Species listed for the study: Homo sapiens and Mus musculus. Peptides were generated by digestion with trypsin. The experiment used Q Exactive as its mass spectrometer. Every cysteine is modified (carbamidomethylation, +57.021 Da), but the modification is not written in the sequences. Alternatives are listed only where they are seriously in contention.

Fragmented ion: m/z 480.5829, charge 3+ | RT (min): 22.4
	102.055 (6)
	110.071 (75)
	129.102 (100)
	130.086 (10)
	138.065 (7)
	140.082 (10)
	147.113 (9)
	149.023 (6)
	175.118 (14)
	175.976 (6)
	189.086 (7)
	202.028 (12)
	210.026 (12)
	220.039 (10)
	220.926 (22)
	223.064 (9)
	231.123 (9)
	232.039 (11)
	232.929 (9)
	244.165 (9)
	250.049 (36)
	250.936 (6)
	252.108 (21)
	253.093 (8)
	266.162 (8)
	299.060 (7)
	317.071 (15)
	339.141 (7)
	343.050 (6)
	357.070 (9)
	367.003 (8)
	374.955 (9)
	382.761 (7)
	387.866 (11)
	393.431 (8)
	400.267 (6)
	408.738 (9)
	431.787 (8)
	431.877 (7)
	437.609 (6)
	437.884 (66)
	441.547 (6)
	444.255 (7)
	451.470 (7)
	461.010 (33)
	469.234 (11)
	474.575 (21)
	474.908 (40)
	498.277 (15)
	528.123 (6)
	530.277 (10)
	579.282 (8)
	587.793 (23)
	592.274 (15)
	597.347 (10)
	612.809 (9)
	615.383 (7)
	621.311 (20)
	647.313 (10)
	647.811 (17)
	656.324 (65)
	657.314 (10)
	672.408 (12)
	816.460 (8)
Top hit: KHDNEGSGSKRPK
How sure: 99%
Lower-ranked matches: none in contention
Modifications: none; Formula: C58H98N22O21; Explained intensity: 52%; Cleavages seen: 9 of 12; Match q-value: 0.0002; Source protein: X-ray repair cross-complementing protein 6 (XRCC6, P12956); Location: 544-556; Taxon: Homo sapiens
Fragment assignments:
ion	m/z
y1	147.11
y2	244.17
y3	400.27
y5	615.38
y6	672.41
y8	816.46
y8 2+	408.74
y10 2+	530.28
y11 2+	587.79
y12 2+	656.32
y12 3+	437.88
b2	266.16
b12 2+	647.31
y1-H2O	129.10
y1-NH3	130.09
y11-NH3 2+	579.28
y12-NH3 2+	647.81
parent-H2O 3+	474.58
parent-NH3 3+	474.91
Imm-E	102.06
Imm-H	110.07